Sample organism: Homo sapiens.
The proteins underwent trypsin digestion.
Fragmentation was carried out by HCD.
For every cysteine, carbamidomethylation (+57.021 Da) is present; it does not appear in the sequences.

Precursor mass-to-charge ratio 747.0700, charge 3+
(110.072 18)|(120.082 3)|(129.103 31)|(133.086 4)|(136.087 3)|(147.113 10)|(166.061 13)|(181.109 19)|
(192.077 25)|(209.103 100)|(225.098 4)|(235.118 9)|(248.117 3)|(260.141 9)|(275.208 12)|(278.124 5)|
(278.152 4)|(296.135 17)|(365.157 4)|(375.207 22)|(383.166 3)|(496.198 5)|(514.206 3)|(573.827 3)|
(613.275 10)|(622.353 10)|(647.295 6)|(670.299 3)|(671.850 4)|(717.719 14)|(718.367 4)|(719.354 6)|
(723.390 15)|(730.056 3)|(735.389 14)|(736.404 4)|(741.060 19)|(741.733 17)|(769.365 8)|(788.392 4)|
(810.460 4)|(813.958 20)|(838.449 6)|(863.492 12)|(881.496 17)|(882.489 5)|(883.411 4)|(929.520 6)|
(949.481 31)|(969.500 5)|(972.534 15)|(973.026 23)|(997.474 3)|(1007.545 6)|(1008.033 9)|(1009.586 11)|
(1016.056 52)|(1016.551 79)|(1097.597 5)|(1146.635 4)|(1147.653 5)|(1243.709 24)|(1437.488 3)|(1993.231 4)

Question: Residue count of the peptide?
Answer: Residue count: 21.

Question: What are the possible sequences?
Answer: AHSSMVGVNLPHKASGFLMKK
Certainty: 0.99

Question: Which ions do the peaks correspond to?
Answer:
- 110.072: H immonium
- 120.082: F immonium
- 129.103: y1-H2O
- 147.113: y1
- 181.109: a2
- 209.103: b2
- 225.098: int. HS
- 235.118: int. PH
- 260.141: int. MK
- 275.208: y2
- 278.124: b3-H2O
- 296.135: b3
- 365.157: b4-H2O
- 383.166: b4
- 496.198: b5-H2O
- 514.206: b5
- 573.827: y10++
- 613.275: b6
- 622.353: y11++
- 670.299: b7
- 723.390: y20+++
- 741.060: prec-H2O+++
- 769.365: b8
- 810.460: y7
- 813.958: y15++
- 863.492: y16++
- 881.496: y8
- 883.411: b9
- 972.534: y18++
- 1007.545: y19-NH3++
- 1009.586: y9
- 1016.056: y19++
- 1016.551: y19++ M+1
- 1146.635: y10
- 1243.709: y11